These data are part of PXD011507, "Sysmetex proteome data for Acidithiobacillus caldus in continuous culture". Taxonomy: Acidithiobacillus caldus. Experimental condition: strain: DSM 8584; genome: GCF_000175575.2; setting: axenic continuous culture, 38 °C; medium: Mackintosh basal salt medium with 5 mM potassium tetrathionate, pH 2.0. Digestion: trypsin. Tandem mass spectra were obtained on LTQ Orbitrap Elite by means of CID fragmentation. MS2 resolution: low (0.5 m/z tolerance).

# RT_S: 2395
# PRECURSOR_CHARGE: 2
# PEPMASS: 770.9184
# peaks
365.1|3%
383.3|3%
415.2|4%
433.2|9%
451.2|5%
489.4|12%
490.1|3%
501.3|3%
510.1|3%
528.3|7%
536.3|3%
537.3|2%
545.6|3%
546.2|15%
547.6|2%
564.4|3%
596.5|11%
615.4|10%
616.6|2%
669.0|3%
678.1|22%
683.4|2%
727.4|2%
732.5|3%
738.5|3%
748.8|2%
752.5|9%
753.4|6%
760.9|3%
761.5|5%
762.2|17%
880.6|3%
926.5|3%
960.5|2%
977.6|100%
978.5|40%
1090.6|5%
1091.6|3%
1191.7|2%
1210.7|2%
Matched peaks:
y6 615.4
y7 +H 752.5
y8 +Q 880.6
y9 +P 977.6
y9(2+) 489.4
y10 +L 1090.6
y11 +T 1191.7
y11(2+) 596.5
y12(2+) +Y 678.1
b4 451.2
b5 +L 564.4
b8 +PQH 926.5
b11 +GNI 1210.7
y9-17 960.5
b4-18 433.2
a5 536.3
a7 761.5
b5-18 or y10(2+) 546.2
precursor-18(2+) 762.2
y6 iso1 616.6
y9 iso1 978.5
y10 iso1 1091.6
Candidate: SVYTLPQHGNIVGR (very strong, 99%)
Modifications: none
Molecular formula: C68H109N21O20
Error: +4.2 ppm
Intensity explained: 83%
Cleavages seen: 8 of 13
Specificity: one end was not made by the enzyme
Order taken from the database: S1-V2, G9-I11, V12-R14